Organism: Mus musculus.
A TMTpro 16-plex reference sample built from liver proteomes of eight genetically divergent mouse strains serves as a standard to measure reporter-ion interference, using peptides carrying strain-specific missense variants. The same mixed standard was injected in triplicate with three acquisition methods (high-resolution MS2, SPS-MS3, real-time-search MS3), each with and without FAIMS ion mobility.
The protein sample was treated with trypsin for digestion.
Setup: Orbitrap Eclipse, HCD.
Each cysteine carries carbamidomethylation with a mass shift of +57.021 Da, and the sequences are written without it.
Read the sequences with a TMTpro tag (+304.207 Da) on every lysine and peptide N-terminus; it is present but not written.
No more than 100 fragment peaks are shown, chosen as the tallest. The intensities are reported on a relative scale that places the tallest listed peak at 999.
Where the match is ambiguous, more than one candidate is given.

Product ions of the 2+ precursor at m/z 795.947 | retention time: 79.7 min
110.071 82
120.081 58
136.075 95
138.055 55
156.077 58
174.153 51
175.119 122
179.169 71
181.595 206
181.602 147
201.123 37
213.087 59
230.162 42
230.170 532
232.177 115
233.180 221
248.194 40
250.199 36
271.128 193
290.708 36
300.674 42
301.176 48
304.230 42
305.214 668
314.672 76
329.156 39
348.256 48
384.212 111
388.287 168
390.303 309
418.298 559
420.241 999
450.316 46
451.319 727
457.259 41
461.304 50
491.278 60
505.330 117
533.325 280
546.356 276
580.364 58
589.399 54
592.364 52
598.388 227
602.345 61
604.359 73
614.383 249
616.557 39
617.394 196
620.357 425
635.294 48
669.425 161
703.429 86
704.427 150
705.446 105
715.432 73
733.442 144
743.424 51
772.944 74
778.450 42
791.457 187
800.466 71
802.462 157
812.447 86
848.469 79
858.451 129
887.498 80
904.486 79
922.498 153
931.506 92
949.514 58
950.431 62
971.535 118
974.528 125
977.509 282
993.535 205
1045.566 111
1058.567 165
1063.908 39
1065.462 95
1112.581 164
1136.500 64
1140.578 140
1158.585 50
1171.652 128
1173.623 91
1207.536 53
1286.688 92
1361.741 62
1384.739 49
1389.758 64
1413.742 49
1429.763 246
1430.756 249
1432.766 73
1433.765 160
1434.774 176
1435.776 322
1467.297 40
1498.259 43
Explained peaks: 451.319 [y1]; 614.383 [y2]; 743.424 [y3]; 858.451 [y4]; 971.535 [y5]; 1058.567 [y6]; 1171.652 [y7]; 420.241 [b1]; 533.325 [b2]; 620.357 [b3]; 733.442 [b4]; 848.469 [b5]; 977.509 [b6]; 1140.578 [b7]; 602.345 [b3-H2O]; 715.432 [b4-H2O]; 505.330 [a2]; 592.364 [a3]; 705.446 [a4]; 949.514 [a6]; 1112.581 [a7]; 136.075 [imm Y]; 305.214 [whole tag]
Plausible peptides:
* DISLS[Formyl]EYK | 90%
Modifications: formylation on S5
Theoretical neutral mass: 1589.8798 Da
Bond coverage: 7 of 7
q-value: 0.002
From protein: Peroxiredoxin-1 (Prdx1, P35700)
Position in protein: 28-35
Protein's organism: Mus musculus
Neutral mass: 1589.879 Da